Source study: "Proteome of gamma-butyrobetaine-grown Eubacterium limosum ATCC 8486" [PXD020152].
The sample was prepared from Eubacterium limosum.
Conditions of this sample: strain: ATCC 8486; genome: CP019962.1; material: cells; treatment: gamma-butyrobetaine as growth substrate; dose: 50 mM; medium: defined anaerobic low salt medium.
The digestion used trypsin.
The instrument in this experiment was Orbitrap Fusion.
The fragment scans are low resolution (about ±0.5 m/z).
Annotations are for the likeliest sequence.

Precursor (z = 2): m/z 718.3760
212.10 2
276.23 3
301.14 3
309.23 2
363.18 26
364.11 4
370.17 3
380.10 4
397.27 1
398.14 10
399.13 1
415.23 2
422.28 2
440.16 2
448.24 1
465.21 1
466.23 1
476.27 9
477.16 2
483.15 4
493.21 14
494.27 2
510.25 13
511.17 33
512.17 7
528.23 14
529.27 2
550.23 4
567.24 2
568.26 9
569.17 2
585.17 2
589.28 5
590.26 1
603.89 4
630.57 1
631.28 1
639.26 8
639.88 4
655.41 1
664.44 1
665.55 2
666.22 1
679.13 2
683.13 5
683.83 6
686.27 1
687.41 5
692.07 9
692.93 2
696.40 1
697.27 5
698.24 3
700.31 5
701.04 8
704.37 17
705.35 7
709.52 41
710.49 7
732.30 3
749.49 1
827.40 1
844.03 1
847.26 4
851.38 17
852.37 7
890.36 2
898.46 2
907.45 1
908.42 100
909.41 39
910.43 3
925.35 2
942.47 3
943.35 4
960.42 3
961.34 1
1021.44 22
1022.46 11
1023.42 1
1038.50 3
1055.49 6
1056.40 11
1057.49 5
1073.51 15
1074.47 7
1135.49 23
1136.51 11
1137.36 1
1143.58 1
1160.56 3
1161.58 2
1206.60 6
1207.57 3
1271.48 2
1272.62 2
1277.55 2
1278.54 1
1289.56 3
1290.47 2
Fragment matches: y2 276.23 | y3 363.18 | y4 476.27 | y5 589.28 | y6 704.37 | y7 851.38 | y8 908.42 | y9 1021.44 | y10 1135.49 | y11 1206.60 | y11++ 603.89 | y12 1277.55 | y12++ 639.26 | b4 301.14 | b5 415.23 | b6 528.23 | b8 732.30 | b9 847.26 | b10 960.42 | b11 1073.51 | b12 1160.56 | b13 1289.56 | y6-NH3 687.41 | b5-NH3 398.14 | b6-H2O 510.25 | b10-H2O 942.47 | b10-NH3 943.35 | b11-H2O 1055.49 | b11-NH3 1056.40 | b6-NH3 or y9++ 511.17 | b7-NH3 or y10++ 568.26 | p-H2O++ 709.52 | y3 iso1 364.11 | b5-NH3 iso1 399.13 | y4 iso1 477.16 | b6 iso1 529.27 | y5 iso1 590.26 | y6 iso1 705.35 | y7 iso1 852.37 | y8 iso1 909.41 | b10 iso1 961.34 | y9 iso1 1022.46 | b11-NH3 iso1 1057.49 | b11 iso1 1074.47 | y10 iso1 1136.51 | b12 iso1 1161.58 | y11 iso1 1207.57 | y12 iso1 1278.54 | b13 iso1 1290.47
Leading candidate: GTAANLGFDLLSEK [confident, 99%]
PTMs: none
Mass error: +1.4 ppm
Order not fixed by the main ion series: G1-T2